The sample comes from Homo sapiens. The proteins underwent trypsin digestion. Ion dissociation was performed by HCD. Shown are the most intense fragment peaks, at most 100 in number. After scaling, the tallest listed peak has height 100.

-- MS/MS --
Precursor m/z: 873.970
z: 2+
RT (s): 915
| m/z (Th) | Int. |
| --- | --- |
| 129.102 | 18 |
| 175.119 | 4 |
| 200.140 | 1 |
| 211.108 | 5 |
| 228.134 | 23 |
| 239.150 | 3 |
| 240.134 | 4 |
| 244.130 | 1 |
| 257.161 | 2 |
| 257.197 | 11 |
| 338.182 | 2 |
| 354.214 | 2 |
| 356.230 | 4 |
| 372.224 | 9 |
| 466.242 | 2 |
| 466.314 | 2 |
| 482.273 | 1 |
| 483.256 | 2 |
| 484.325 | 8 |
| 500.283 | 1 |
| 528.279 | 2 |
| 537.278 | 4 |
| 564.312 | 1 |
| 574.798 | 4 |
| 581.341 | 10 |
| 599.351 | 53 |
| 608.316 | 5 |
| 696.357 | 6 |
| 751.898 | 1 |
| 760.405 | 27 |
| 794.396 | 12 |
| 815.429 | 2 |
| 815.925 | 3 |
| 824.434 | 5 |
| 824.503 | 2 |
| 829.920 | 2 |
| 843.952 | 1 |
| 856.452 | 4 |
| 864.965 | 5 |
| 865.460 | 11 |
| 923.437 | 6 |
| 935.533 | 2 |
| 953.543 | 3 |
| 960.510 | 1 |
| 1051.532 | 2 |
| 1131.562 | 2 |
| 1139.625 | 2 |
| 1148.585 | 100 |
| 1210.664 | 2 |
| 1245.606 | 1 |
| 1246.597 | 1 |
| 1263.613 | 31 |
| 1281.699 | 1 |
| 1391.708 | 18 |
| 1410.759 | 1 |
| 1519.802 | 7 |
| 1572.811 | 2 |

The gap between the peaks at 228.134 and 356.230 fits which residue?
Gap: 128.096 | Match: lysine (K) | Residue mass: 128.095

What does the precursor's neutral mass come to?
Using (m/z − 1.00728) × 2, the mass is 1745.925 Da.

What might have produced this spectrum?
VQKKDPKEWAAQYR
Conf.: very strong, 99%

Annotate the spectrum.
175.119: y1, 338.182: y2, 466.242: y3, 537.278: y4, 608.316: y5, 794.396: y6, 923.437: y7, 1051.532: y8, 1148.585: y9, 574.798: y9²⁺, 1263.613: y10, 1391.708: y11, 696.357: y11²⁺, 1519.802: y12, 760.405: y12²⁺, 824.434: y13²⁺, 228.134: b2, 356.230: b3, 484.325: b4, 599.351: b5, 824.503: b7, 953.543: b8, 1139.625: b9, 1210.664: b10, 1281.699: b11, 1572.811: b13, 1131.562: y9-NH3, 1245.606: y10-H2O, 1246.597: y10-NH3, 751.898: y12-NH3²⁺, 815.429: y13-H2O²⁺, 815.925: y13-NH3²⁺, 211.108: b2-NH3, 466.314: b4-H2O, 581.341: b5-H2O, 935.533: b8-H2O, 200.140: a2, 864.965: precursor-H2O²⁺, 865.460: precursor-NH3²⁺, 244.130: internal-KD, 257.161: internal-QK, 257.197: internal-KK, 372.224: internal-KKD, 500.283: internal-QKKD